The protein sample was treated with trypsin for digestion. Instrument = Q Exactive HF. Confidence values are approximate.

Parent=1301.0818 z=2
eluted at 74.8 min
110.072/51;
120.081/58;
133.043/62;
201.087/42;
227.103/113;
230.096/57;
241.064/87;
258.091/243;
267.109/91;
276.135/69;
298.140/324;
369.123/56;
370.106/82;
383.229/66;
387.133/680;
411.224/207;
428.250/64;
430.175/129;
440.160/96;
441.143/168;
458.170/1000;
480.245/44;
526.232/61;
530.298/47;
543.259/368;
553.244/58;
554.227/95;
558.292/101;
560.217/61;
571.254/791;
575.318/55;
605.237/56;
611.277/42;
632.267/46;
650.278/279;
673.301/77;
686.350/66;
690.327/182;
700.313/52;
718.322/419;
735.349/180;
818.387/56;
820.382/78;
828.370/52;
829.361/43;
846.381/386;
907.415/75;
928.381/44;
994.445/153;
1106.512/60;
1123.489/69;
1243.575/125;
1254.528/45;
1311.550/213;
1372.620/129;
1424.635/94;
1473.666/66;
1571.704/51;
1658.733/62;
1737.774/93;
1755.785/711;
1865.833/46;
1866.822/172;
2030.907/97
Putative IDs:
1. C(cam)PEALM(ox)QPSFLGMESSGLHETTY: 70%
Fragment ions:
mz,ion
110.072,immonium H
120.081,immonium F
133.043,a_1
201.087,internal EA
227.103,internal PE
230.096,a_2
258.091,b_2
267.109,internal HE
298.140,internal PEA
369.123,b_3-H2O
387.133,b_3
411.224,internal PEAL
430.175,a_4
440.160,b_4-H2O
458.170,b_4
543.259,a_5
553.244,b_5-H2O
571.254,b_5
632.267,y_5-H2O
650.278,y_5
820.382,y_7
907.415,y_8
994.445,y_9
1123.489,y_10
1254.528,y_11
1311.550,y_12
1424.635,y_13
1571.704,y_14
1658.733,y_15
1737.774,y_16-H2O
1755.785,y_16
1865.833,y_17-H2O
1866.822,y_17-NH3